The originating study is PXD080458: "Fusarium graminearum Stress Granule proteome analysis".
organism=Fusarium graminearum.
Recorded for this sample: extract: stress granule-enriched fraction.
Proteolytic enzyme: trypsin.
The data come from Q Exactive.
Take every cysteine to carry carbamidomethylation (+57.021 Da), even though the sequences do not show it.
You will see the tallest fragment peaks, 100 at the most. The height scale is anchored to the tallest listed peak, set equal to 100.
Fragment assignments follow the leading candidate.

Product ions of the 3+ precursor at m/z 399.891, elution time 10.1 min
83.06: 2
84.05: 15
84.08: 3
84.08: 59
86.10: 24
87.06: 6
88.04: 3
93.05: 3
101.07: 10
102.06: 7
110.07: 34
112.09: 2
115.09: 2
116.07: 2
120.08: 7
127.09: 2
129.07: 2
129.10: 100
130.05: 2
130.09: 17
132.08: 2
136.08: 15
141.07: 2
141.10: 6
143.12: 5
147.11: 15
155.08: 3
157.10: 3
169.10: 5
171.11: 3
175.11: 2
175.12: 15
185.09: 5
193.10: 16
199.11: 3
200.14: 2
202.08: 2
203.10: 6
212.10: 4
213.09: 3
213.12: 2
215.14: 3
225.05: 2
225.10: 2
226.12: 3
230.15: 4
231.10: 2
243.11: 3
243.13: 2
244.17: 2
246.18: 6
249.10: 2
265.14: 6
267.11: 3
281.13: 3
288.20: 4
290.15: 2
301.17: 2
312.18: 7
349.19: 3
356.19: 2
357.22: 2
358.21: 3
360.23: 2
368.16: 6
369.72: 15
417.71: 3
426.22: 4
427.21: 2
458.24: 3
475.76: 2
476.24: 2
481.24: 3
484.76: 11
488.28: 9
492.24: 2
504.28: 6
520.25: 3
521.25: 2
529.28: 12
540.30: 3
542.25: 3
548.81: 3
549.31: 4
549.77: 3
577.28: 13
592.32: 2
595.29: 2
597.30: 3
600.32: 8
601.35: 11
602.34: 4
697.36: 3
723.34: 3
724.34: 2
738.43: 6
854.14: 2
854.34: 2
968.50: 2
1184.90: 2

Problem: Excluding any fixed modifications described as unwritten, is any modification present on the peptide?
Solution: No, none.

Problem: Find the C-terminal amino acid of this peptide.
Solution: The residue is lysine (K).

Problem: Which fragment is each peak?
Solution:
| m/z | ion |
|---|---|
| 84.05 | imm. E-18 |
| 84.08 | imm. K-17 |
| 86.10 | imm. L/I |
| 87.06 | imm. N |
| 101.07 | imm. Q |
| 102.06 | imm. E |
| 110.07 | imm. H |
| 129.10 | y1-18 |
| 130.09 | y1-17 |
| 147.11 | y1 |
| 157.10 | b3-18^2 |
| 213.12 | b2-17 |
| 230.15 | b2 |
| 246.18 | y2 |
| 290.15 | b5-18^2 |
| 356.19 | int LNQ |
| 357.22 | y3-17 |
| 368.16 | int TEH |
| 369.72 | y6^2 |
| 475.76 | y8-18^2 |
| 476.24 | y8-17^2 |
| 481.24 | int TEHL |
| 484.76 | y8^2 |
| 488.28 | y4 |
| 540.30 | y9-17^2 |
| 548.81 | y9^2 |
| 597.30 | b5 |
| 738.43 | y6 |

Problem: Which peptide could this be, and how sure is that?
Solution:
* TKTEHLNQVK, very strong

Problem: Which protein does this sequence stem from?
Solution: Tyrosine specific protein phosphatases domain-containing protein (FUG_LOCUS343177, A0A2H3HJL8, Gibberella zeae), residues 65 to 74.

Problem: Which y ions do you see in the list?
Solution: y1, y2, y4, y6, y8 and y9.